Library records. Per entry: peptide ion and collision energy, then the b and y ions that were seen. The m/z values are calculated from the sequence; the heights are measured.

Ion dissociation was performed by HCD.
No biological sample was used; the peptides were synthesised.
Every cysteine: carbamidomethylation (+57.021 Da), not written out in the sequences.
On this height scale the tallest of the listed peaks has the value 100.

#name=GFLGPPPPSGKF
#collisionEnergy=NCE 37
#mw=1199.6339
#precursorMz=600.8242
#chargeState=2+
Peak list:
166.086|11% y1
205.097|36% b2
294.181|3% y2
316.674|8% y6²⁺
318.181|10% b3
351.203|3% y3
365.200|16% y7²⁺
375.203|5% b4
413.727|18% y8²⁺
438.235|4% y4
472.255|2% b5
535.287|23% y5
569.308|2% b6
632.340|100% y6
666.361|1% b7
729.393|95% y7
826.446|42% y8
883.467|27% y9
996.551|3% y10
$$$$

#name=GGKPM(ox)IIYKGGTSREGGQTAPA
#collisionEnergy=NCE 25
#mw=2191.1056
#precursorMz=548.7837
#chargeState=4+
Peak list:
187.108|100% y2
243.145|2% b3
258.145|1% y3
357.204|1% b7²⁺
438.736|1% b8²⁺
531.294|1% b10²⁺
569.294|1% b17³⁺
569.300|1% y17³⁺
600.317|2% b6
610.329|1% b12²⁺
611.981|10% b18³⁺
645.663|50% b19³⁺
669.342|73% b20³⁺
713.401|2% b7
731.895|1% b14²⁺
876.465|2% b8
917.467|2% b18²⁺
967.991|4% b19²⁺
1004.560|1% b9
$$$$

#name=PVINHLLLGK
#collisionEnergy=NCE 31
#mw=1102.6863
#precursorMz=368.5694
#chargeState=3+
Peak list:
147.113|33% y1
197.128|33% b2
204.134|100% y2
281.161|47% b5²⁺
310.213|11% b3
317.218|52% y3
337.703|26% b6²⁺
340.726|20% y6²⁺
394.245|9% b7²⁺
397.748|29% y7²⁺
424.255|24% b4
430.302|47% y4
454.290|22% y8²⁺
503.824|9% y9²⁺
543.386|28% y5
561.314|52% b5
674.398|11% b6
680.445|16% y6
787.482|6% b7
794.488|18% y7
907.572|3% y8
$$$$

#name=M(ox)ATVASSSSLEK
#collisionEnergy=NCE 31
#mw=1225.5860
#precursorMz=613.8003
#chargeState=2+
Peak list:
147.113|17% y1
219.080|95% b2
276.155|6% y2
320.127|31% b3
389.239|4% y3
419.196|7% b4
476.271|4% y4
490.233|7% b5
540.283|2% y11²⁺
563.304|7% y5
577.265|3% b6
650.336|17% y6
737.368|52% y7
808.405|100% y8
907.473|62% y9
1008.521|58% y10
1079.558|11% y11
$$$$